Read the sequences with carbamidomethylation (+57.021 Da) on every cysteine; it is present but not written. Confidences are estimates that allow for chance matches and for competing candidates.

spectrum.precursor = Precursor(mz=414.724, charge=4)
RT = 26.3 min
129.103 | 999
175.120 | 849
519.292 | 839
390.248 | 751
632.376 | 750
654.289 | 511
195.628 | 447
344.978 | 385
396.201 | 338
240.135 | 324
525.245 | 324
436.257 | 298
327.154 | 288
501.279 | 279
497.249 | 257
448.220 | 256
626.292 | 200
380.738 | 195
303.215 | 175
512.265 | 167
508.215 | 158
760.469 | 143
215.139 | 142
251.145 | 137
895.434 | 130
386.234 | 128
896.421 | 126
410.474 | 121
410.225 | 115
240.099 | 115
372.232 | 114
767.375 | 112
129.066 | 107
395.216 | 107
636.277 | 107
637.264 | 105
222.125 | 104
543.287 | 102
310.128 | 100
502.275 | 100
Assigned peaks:
  175.120 y1 +R
  303.215 y2 +K
  390.248 y3 +S
  195.628 y3^2+
  519.292 y4 +E
  632.376 y5 +L
  760.469 y6 +K
  380.738 y6^2+
  240.099 b2 +(pyro)-QQ
  396.201 b3 +R
  525.245 b4 +E
  654.289 b5 +E
  767.375 b6 +L
  896.421 b7 +E
  501.279 y4-H2O
  251.145 y4-H2O^2+
  436.257 y7-H2O^2+
  508.215 b4-NH3
  636.277 b5-H2O
  637.264 b5-NH3
  497.249 a4
  626.292 a5
  410.225 precursor-H2O^4+
  410.474 precursor-H2O^4+ isotope
Match: (pyro)-QQREELEKLESKR
Probability correct: 0.99
PTMs: cyclisation to pyroglutamate on the N-terminus
Monoisotopic mass: 1654.8638 Da
From protein: Kinesin-like protein KIF16B (KIF16B, Q96L93)
Organism: Homo sapiens
Precursor neutral mass: 1654.867 Da
Order not shown by the fragments: Q1-Q2

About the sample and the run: Sampled organism(s): Homo sapiens. Proteolysis was carried out with trypsin. Dissociation method: HCD.